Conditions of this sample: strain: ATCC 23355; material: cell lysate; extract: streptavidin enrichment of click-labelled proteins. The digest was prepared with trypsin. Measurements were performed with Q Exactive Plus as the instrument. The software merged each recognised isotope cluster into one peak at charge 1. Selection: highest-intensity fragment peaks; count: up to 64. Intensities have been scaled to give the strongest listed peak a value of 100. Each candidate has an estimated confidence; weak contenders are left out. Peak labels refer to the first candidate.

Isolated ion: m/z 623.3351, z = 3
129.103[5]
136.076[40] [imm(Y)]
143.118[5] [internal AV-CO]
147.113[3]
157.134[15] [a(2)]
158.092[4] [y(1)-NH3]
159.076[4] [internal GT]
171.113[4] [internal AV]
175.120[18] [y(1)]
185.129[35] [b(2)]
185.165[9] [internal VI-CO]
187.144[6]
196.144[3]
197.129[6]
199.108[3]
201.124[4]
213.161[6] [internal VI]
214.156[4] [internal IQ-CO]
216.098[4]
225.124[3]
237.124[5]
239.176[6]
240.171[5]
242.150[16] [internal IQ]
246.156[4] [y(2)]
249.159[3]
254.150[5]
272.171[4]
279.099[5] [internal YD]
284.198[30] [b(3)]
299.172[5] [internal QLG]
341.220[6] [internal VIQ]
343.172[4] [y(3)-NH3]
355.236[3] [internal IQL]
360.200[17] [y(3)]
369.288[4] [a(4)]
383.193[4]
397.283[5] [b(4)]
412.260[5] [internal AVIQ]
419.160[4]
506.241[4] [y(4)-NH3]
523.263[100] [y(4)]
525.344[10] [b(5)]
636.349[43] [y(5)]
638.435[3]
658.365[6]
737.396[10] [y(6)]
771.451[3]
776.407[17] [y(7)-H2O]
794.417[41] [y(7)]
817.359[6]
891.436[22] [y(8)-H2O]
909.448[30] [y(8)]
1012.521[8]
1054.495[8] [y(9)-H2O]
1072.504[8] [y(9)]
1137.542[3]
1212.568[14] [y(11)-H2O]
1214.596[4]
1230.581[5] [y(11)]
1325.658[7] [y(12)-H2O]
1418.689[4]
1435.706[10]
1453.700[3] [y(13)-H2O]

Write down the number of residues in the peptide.
It contains 17 residues.

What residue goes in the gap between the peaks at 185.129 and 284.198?
A gap of 99.069 fits valine (V), residue mass 99.068.

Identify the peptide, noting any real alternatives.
{"LAVIQLGTYDGTIYNAR": "99%"}